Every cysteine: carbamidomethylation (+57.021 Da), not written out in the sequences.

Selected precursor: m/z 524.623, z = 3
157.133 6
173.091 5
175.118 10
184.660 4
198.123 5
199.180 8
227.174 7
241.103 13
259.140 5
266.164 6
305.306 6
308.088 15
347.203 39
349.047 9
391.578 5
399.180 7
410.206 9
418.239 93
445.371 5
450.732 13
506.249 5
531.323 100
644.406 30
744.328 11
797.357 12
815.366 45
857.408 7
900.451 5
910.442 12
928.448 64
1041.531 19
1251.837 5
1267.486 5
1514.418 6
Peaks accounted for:
- y(1) +R, 175.118
- y(3) +AT, 347.203
- y(4) +A, 418.239
- y(5) +L, 531.323
- y(5)^2, 266.164
- y(6) +I, 644.406
- b(2) +AT, 173.091
- b(7), 744.328
- b(8) +A, 815.366
- b(9) +L, 928.448
- b(10) +I, 1041.531
- y(2)-NH3, 259.140
- b(8)-H2O, 797.357
- b(8)-H2O^2, 399.180
- b(9)-H2O, 910.442
- a(9), 900.451
- int LI-CO, 199.180
- int LI, 227.174
Best hit: ATADHTFALILAATR (99%)
Elemental formula: C70H114N20O21; Explained intensity: 80%; Bonds covered: 8 of 14; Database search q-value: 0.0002; Protein match: D-isomer specific 2-hydroxyacid dehydrogenase NAD-binding protein (MSMEI_2469, I7G083); Taxon: Mycolicibacterium smegmatis; Residues whose order the peaks leave open: A1-T2, A3-F7, A13-T14

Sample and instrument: Taxonomy: Mycolicibacterium smegmatis. Experimental condition: material: cells; genotype: CarD-FLAG; treatment: anhydrotetracycline induction; dose: 1 ng/mL anhydrotetracycline; time: stationary phase (24 h); medium: Middlebrook 7H9 with 0.2% glycerol and 0.05% Tween 80; extract: anti-FLAG immunoprecipitation eluate. The protease used was trypsin. The spectra come from Orbitrap Fusion Lumos, and fragmentation was by HCD.